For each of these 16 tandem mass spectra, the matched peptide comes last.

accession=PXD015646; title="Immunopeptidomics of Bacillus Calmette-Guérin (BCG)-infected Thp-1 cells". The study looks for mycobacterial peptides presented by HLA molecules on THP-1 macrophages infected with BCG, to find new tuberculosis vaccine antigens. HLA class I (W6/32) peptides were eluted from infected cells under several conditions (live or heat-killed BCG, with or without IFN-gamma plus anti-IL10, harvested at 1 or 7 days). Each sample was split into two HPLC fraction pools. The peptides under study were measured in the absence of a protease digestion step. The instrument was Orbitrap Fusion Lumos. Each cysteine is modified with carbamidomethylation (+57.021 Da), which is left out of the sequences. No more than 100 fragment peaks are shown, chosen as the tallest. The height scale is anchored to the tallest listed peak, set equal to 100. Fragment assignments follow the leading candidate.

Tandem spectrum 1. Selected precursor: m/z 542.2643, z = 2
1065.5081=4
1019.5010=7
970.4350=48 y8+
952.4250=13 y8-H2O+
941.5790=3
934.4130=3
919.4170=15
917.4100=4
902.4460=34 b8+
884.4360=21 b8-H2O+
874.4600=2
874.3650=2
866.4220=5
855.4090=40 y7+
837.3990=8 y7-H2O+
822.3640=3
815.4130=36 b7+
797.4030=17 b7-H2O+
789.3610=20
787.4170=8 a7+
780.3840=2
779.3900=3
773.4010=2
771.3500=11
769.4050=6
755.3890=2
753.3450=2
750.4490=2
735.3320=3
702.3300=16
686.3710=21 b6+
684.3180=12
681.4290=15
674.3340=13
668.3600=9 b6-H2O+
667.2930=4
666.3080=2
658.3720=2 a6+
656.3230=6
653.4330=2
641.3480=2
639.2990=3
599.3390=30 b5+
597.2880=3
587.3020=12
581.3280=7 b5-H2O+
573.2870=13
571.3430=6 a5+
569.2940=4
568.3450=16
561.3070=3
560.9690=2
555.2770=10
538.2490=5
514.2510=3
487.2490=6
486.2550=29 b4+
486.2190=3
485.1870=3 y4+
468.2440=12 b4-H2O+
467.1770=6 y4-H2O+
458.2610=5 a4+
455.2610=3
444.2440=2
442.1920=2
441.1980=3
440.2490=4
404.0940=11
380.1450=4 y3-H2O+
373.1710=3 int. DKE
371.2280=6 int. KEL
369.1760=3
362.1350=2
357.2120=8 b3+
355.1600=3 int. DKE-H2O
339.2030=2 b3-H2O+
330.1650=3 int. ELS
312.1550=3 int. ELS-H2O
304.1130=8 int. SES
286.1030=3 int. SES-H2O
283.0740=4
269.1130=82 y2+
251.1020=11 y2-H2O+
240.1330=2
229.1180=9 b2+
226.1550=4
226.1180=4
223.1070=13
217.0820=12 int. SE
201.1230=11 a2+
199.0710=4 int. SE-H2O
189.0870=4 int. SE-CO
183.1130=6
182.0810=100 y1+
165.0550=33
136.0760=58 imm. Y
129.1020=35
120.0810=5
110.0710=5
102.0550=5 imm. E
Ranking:
* LDKELSESY (99%)
Molecular formula: C47H74N10O19 | Theoretical neutral mass: 1082.5132 Da | Backbone bonds with an ion: 8 of 8 | Precursor neutral mass: 1082.514 Da

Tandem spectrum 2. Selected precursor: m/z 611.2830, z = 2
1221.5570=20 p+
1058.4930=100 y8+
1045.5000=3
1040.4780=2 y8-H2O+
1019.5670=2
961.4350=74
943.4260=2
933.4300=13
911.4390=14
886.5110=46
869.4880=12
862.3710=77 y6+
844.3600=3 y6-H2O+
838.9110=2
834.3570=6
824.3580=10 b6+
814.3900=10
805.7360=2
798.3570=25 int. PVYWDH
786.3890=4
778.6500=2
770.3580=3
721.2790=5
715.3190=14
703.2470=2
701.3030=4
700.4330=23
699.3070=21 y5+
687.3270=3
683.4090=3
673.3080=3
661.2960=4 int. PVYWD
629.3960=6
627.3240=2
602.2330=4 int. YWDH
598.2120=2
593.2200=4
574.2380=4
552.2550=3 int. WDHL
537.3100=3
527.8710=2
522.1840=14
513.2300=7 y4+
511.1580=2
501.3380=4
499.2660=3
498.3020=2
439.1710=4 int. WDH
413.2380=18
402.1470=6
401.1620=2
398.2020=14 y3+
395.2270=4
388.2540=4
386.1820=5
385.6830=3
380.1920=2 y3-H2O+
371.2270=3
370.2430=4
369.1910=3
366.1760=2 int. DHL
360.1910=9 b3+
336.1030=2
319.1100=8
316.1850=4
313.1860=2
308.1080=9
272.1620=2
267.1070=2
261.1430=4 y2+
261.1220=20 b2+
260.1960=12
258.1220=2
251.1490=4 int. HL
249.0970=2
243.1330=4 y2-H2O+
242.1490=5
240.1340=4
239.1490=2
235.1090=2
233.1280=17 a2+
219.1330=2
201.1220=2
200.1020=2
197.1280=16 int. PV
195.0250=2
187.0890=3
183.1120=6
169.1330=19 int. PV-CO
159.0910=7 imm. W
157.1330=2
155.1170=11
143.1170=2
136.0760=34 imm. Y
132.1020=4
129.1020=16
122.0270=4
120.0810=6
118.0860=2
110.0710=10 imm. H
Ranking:
* YPVYWDHLE (99%)
Molecular formula: C60H76N12O16 | Theoretical neutral mass: 1220.5502 Da | Backbone bonds with an ion: 7 of 8 | Precursor neutral mass: 1220.551 Da

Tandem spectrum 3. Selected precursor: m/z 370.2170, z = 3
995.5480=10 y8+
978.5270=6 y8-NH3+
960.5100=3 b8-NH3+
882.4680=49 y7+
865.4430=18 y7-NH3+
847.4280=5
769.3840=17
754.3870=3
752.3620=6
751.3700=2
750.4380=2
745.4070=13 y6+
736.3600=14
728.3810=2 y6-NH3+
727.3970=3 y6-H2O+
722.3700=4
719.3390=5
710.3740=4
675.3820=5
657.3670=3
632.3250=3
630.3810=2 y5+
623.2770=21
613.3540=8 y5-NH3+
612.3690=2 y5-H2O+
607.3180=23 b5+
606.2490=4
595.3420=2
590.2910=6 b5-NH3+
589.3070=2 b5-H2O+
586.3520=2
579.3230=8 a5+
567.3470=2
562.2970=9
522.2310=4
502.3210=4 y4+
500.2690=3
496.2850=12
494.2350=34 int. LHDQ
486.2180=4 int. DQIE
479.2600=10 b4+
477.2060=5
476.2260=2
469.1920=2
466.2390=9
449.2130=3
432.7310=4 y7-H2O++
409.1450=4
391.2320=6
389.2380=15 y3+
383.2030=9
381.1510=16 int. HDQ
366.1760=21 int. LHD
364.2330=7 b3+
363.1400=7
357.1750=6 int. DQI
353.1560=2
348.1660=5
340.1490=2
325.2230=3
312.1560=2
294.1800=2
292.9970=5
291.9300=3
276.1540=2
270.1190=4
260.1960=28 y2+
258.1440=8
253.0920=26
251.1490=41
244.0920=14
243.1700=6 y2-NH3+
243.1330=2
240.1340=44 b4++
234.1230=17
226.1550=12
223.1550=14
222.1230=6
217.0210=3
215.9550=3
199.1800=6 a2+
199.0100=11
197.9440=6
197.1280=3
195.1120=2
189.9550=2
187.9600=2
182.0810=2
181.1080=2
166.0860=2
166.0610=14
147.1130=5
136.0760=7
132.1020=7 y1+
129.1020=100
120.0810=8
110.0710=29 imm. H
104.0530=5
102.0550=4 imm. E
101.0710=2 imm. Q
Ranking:
* LLHDQIEKL (99%)
Molecular formula: C50H85N13O15 | Theoretical neutral mass: 1107.6288 Da | Backbone bonds with an ion: 8 of 8 | Precursor neutral mass: 1107.629 Da

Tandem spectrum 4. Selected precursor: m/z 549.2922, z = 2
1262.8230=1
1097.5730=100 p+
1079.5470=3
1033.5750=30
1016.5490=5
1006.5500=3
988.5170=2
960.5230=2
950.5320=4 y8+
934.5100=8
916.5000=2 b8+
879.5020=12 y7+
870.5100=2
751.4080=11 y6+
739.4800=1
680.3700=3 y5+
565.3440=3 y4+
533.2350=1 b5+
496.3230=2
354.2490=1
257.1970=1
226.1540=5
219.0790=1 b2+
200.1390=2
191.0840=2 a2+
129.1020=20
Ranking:
* M(ox)AKADKVRY (99%)
Molecular formula: C47H80N14O14S | Theoretical neutral mass: 1096.5699 Da | Backbone bonds with an ion: 6 of 8 | Precursor neutral mass: 1096.570 Da

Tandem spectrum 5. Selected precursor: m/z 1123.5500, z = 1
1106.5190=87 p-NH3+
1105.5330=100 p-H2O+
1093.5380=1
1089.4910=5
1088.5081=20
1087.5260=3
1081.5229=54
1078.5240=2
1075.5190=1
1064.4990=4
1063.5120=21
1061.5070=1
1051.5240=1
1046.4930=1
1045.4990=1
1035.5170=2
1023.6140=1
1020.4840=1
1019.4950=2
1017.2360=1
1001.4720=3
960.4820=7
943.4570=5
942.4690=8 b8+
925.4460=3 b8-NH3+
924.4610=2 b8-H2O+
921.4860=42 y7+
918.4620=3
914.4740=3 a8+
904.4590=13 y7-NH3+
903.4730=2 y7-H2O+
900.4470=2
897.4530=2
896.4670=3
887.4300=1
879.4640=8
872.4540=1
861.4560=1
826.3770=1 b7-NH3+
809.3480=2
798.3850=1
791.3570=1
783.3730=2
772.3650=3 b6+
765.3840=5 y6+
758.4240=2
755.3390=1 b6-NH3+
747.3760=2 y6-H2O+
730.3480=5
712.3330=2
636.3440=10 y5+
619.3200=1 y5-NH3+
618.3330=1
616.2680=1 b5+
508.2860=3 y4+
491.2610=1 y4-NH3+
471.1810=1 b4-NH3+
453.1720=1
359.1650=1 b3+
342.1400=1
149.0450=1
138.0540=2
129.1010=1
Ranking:
* SDREQRAVY (99%)
Molecular formula: C46H74N16O17 | Theoretical neutral mass: 1122.5418 Da | Backbone bonds with an ion: 6 of 8 | Precursor neutral mass: 1122.543 Da

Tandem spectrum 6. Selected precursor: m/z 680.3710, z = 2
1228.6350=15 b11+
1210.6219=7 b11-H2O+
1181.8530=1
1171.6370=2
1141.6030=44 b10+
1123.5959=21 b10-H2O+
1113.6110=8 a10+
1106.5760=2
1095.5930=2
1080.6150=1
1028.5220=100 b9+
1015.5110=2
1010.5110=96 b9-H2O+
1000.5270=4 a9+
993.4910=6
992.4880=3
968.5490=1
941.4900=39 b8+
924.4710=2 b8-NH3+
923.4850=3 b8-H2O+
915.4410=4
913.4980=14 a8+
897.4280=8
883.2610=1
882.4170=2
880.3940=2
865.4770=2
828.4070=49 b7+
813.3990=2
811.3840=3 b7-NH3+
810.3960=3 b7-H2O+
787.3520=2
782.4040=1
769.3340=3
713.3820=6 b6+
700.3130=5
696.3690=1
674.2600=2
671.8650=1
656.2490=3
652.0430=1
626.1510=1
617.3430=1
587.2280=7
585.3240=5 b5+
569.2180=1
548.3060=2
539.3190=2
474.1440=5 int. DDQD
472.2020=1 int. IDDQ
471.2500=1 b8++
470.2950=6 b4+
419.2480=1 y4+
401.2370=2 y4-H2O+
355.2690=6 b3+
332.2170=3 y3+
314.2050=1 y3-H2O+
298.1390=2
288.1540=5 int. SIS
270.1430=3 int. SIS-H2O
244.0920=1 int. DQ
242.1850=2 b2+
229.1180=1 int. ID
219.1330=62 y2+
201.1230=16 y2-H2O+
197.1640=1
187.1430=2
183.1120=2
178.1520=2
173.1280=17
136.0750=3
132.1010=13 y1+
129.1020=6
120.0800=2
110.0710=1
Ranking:
* KLIDDQDISISL (99%)
Molecular formula: C59H102N14O22 | Theoretical neutral mass: 1358.7293 Da | Backbone bonds with an ion: 10 of 11 | Precursor neutral mass: 1358.727 Da

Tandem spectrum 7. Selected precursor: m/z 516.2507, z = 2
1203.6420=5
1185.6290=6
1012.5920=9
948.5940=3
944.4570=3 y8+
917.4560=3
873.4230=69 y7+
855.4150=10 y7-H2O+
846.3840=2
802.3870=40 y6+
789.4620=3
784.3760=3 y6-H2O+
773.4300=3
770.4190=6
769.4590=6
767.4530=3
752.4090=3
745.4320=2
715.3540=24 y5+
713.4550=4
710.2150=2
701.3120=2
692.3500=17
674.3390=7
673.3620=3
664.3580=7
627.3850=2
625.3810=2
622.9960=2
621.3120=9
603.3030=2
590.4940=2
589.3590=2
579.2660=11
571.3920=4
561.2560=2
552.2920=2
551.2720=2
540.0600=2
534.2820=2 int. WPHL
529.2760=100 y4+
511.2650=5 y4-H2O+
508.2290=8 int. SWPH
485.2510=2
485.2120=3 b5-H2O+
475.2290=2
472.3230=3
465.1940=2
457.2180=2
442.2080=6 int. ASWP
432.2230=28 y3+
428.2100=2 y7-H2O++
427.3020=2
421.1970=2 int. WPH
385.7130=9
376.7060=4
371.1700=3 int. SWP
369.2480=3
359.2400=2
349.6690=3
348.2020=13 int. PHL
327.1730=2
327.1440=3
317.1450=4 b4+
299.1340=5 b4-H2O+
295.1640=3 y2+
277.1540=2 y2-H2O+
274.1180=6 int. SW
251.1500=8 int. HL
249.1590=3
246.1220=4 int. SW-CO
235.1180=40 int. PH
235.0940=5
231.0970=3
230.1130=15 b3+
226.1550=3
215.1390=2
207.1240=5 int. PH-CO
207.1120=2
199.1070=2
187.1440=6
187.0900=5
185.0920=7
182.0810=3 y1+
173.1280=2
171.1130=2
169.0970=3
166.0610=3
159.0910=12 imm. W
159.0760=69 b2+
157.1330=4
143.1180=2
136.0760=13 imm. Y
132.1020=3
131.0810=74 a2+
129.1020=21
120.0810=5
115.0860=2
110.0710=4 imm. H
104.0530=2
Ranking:
* SAASWPHLY (99%)
Molecular formula: C49H66N12O13 | Theoretical neutral mass: 1030.4872 Da | Backbone bonds with an ion: 8 of 8 | Precursor neutral mass: 1030.487 Da

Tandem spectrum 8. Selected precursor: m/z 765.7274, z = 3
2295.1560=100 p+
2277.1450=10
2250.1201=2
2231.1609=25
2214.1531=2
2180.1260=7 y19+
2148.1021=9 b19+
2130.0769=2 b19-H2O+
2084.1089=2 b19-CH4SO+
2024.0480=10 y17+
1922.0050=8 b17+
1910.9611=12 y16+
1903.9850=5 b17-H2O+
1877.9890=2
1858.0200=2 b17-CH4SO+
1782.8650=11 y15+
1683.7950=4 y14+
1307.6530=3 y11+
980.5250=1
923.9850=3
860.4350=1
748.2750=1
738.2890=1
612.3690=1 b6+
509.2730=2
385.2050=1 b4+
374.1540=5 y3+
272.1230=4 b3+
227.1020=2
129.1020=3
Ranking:
* DGVIKVFNDM(ox)KVRKSSTPEE (90%)
Molecular formula: C98H163N27O34S | Theoretical neutral mass: 2294.1576 Da | Backbone bonds with an ion: 8 of 19 | Precursor neutral mass: 2294.160 Da

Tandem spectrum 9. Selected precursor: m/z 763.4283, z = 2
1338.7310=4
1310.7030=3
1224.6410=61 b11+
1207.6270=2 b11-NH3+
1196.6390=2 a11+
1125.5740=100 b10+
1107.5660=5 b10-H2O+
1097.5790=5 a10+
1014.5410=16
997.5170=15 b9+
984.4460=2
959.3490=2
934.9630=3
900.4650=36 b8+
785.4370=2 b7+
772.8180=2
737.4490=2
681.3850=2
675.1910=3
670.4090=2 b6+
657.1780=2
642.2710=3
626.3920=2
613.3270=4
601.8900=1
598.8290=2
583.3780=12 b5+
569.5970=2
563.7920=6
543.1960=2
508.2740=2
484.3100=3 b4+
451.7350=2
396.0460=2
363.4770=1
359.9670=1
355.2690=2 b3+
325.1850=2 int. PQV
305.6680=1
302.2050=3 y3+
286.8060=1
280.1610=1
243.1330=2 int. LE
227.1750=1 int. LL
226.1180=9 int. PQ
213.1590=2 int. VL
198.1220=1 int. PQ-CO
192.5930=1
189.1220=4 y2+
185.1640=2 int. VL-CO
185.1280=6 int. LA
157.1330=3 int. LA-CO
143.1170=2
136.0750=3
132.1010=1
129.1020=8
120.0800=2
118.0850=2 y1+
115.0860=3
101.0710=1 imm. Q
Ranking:
* KLLEVSDDPQVLAV (99%)
Molecular formula: C68H116N16O23 | Theoretical neutral mass: 1524.8399 Da | Backbone bonds with an ion: 11 of 13 | Precursor neutral mass: 1524.842 Da

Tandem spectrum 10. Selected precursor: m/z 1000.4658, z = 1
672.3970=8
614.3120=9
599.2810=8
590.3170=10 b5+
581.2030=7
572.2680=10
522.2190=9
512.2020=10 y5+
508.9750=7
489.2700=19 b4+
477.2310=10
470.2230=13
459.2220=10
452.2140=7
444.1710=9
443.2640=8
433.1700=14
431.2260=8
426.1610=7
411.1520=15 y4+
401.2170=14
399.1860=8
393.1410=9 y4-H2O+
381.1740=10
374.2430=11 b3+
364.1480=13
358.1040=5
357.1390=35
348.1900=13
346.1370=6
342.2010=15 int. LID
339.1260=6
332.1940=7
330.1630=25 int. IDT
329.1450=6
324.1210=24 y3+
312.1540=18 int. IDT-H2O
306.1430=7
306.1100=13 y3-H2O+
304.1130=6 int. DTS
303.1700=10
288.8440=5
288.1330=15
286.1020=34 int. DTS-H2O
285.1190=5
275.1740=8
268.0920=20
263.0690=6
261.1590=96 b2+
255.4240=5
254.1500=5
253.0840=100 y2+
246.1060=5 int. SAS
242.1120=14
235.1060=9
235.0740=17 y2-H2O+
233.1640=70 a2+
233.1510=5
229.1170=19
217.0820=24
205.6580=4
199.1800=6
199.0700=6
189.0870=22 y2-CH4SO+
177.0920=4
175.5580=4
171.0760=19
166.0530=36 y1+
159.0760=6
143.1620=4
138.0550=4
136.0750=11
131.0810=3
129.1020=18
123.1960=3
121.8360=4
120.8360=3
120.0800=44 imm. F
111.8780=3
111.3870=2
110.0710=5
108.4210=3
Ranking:
* FLIDTSASM(ox) (99%)
Molecular formula: C43H69N9O16S | Theoretical neutral mass: 999.4583 Da | Backbone bonds with an ion: 7 of 8 | Precursor neutral mass: 999.459 Da

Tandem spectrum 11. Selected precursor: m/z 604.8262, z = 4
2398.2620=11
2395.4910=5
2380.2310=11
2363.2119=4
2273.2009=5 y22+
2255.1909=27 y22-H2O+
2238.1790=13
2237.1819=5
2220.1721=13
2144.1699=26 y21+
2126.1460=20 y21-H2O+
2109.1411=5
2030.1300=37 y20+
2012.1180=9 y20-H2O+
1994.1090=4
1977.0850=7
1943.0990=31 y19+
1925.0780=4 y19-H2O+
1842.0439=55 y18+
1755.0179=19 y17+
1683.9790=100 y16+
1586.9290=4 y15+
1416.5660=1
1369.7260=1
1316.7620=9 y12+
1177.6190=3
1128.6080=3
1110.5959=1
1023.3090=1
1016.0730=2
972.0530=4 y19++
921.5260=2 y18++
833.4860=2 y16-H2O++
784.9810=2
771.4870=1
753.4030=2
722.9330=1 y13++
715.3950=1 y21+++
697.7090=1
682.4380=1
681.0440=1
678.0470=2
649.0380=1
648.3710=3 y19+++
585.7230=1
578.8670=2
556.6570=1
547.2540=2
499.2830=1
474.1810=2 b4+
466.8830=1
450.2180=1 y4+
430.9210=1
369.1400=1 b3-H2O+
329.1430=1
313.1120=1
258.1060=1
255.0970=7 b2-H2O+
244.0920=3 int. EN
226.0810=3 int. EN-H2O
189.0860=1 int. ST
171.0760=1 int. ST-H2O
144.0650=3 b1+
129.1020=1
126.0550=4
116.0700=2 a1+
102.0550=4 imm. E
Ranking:
* (ac)-TENSTSAPAAKPKRAKASKKSTD (99%)
Molecular formula: C100H174N32O37 | Theoretical neutral mass: 2415.2718 Da | Backbone bonds with an ion: 11 of 22 | Precursor neutral mass: 2415.276 Da

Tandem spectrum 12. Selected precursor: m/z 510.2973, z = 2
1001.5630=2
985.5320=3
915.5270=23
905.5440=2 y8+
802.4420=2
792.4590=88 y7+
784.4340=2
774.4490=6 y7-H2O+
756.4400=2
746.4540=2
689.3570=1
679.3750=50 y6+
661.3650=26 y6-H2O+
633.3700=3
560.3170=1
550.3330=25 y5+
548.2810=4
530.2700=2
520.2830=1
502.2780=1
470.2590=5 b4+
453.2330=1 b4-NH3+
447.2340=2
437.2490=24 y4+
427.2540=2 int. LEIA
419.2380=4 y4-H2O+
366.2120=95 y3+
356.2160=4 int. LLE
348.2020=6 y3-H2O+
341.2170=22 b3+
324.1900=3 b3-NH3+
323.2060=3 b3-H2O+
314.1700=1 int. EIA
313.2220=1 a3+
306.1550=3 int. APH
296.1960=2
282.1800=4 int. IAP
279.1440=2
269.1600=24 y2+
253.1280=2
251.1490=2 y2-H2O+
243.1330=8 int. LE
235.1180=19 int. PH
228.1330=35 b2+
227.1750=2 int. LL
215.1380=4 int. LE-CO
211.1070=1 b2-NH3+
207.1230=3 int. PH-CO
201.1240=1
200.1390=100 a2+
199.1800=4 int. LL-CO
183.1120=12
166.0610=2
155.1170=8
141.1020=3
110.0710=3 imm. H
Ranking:
* NLLEIAPHL (99%)
Molecular formula: C47H78N12O13 | Theoretical neutral mass: 1018.5811 Da | Backbone bonds with an ion: 7 of 8 | Precursor neutral mass: 1018.580 Da

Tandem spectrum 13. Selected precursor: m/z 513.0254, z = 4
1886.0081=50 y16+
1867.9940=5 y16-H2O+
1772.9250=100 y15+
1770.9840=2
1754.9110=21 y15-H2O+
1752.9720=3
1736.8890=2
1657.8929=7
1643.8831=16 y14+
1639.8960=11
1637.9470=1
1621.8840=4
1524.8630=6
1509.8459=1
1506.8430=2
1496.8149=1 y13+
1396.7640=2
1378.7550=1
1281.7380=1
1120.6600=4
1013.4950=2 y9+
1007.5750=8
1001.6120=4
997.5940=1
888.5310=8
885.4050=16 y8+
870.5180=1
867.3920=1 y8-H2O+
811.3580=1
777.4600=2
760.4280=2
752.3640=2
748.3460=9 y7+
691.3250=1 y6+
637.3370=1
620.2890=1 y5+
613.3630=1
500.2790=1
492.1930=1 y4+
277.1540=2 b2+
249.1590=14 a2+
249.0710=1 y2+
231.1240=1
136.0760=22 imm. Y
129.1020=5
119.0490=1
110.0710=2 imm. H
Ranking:
* YIEFTRILKHGAKDKDD (99%)
Molecular formula: C92H145N25O28 | Theoretical neutral mass: 2048.0691 Da | Backbone bonds with an ion: 11 of 16 | Precursor neutral mass: 2048.072 Da

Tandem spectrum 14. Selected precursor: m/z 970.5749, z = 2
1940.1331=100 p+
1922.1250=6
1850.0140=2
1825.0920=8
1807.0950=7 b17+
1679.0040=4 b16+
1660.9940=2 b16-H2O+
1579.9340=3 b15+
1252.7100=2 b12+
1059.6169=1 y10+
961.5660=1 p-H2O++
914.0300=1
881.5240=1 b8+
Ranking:
* PKRKAKGDAKGDKAKVKD (90%)
Molecular formula: C83H150N28O25 | Theoretical neutral mass: 1939.1327 Da | Backbone bonds with an ion: 5 of 17 | Precursor neutral mass: 1939.135 Da

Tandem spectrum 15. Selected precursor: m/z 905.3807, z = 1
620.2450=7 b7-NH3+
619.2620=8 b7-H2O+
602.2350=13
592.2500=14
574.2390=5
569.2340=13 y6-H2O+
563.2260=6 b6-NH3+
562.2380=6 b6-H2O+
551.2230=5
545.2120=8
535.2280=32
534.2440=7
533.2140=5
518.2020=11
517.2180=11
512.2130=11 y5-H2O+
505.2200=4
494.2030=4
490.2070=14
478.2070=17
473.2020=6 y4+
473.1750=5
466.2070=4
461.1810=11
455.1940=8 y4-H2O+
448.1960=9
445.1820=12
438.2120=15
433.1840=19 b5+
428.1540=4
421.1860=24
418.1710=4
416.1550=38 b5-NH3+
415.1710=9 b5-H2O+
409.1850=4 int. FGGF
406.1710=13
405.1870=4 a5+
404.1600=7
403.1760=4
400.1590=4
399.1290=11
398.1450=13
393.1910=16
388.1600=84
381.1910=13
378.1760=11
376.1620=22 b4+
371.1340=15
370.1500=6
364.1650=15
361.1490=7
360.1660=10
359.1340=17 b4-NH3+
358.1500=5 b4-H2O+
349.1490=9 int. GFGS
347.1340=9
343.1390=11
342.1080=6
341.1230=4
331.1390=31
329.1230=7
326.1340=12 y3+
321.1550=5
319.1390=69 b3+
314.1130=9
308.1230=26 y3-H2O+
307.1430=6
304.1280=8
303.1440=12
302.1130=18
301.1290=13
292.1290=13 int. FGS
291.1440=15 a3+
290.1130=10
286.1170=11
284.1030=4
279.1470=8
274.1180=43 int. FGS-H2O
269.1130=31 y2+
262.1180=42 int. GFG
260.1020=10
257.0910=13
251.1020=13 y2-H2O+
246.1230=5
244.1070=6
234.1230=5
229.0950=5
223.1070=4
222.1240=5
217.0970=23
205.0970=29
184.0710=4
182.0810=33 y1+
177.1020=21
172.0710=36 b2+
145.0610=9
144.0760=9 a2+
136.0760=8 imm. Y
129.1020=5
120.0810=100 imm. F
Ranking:
* NGFGGFGSY (99%)
Molecular formula: C42H52N10O13 | Theoretical neutral mass: 904.3715 Da | Backbone bonds with an ion: 7 of 8 | Precursor neutral mass: 904.373 Da

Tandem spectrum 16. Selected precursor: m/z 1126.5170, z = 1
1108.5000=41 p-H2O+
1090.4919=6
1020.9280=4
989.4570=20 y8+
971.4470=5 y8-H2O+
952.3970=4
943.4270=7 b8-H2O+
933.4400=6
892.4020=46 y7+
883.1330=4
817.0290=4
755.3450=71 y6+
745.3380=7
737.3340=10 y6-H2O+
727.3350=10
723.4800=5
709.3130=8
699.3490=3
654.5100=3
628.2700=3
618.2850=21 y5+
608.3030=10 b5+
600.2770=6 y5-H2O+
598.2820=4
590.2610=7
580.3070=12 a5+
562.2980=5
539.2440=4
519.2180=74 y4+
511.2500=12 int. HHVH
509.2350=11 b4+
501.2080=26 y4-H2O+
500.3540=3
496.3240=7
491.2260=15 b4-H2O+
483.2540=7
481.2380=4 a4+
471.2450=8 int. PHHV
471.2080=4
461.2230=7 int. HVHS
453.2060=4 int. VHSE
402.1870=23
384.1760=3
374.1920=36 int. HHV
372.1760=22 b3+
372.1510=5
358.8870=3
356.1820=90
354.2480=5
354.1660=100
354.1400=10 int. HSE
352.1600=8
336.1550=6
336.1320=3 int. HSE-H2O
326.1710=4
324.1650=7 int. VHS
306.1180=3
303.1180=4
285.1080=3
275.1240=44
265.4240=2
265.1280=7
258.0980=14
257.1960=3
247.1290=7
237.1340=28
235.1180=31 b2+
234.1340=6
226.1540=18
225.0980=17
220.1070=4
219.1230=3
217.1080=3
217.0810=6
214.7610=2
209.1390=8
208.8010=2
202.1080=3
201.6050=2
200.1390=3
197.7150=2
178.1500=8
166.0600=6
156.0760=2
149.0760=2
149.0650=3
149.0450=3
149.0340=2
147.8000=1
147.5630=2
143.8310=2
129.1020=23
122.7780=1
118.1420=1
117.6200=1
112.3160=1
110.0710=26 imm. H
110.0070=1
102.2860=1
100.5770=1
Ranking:
* HPHHVHSEF (99%)
Molecular formula: C51H67N17O13 | Theoretical neutral mass: 1125.5104 Da | Backbone bonds with an ion: 5 of 8 | Precursor neutral mass: 1125.510 Da